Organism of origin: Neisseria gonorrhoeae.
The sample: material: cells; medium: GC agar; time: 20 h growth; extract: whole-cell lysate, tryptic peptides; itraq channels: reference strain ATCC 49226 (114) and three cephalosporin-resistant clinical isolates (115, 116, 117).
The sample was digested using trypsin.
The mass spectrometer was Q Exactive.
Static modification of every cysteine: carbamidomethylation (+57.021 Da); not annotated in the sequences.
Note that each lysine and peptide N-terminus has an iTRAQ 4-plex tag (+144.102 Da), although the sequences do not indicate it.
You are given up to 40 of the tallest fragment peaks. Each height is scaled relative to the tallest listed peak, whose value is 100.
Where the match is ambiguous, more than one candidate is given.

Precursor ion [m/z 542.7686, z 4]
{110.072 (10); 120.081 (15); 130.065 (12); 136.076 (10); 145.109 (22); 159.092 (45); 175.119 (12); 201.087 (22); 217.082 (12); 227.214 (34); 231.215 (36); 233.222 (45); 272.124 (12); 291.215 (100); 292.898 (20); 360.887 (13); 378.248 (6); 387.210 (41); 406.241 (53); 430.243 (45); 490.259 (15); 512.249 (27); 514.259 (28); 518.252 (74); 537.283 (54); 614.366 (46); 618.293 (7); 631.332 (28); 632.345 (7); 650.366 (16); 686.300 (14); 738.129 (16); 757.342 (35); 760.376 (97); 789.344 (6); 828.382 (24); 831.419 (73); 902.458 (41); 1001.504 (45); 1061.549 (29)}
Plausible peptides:
#1 QNMIEAAAEASEELMDK (firm, 99%)
Mods: only the fixed ones
Calculated monoisotopic mass: 2167.0381 Da
Precursor mass error: +3.3 ppm
Bond coverage: 10 of 16
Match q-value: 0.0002
Protein match: Elongation factor G (fusA, Q5F5S3)
Position in protein: 220-236
Taxon: Neisseria gonorrhoeae
Order taken from the database: Q1-N2, A8-E13
Matched peaks:
291.215 → y(1)
406.241 → y(2)
537.283 → y(3)
650.366 → y(4)
387.210 → b(2)
518.252 → b(3)
631.332 → b(4)
760.376 → b(5)
831.419 → b(6)
902.458 → b(7)
490.259 → a(3)
201.087 → internal-EA
217.082 → internal-SE
272.124 → internal-EAA
145.109 → tag ion
Apparently also in the isolation window: IGDLAWAAGDMHAR, 3+, precursor 543.28. Ions: y(1) 175.119, b(3) 430.243, y(4) 514.259, b(5) 614.366, y(6) 686.300, y(7) 757.342, y(8) 828.382